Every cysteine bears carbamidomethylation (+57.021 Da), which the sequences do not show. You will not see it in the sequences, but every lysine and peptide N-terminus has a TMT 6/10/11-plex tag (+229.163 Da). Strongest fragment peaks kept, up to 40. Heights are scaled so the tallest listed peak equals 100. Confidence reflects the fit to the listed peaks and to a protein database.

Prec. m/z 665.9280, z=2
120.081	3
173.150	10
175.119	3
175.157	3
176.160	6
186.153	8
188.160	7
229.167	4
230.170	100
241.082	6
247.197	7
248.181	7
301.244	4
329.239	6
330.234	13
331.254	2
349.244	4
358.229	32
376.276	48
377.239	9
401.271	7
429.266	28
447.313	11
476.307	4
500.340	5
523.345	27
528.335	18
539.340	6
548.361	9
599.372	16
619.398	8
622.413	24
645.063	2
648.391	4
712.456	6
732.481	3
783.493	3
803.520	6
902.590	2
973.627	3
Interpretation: QAVALATAK
Confidence: very high
PTMs: only the fixed ones | Formula: C54[13C]8H109N13[15N]2O16 | Monoisotopic mass: 1329.8386 Da | Error: +2.2 ppm
Labelled peaks: 230.17 (whole tag), 330.23 (a1), 358.23 (b1), 376.28 (y1), 401.27 (a2), 429.27 (b2), 447.31 (y2), 500.34 (a3), 528.34 (b3), 548.36 (y3), 599.37 (b4), 619.40 (y4), 712.46 (b5), 732.48 (y5), 783.49 (b6), 803.52 (y6), 902.59 (y7), 973.63 (y8)

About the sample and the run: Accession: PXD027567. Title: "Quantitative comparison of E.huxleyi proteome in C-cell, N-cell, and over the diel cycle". The sample derives from Emiliania huxleyi. Proteins were cut into peptides with trypsin. Instrument: Q Exactive HF, HCD.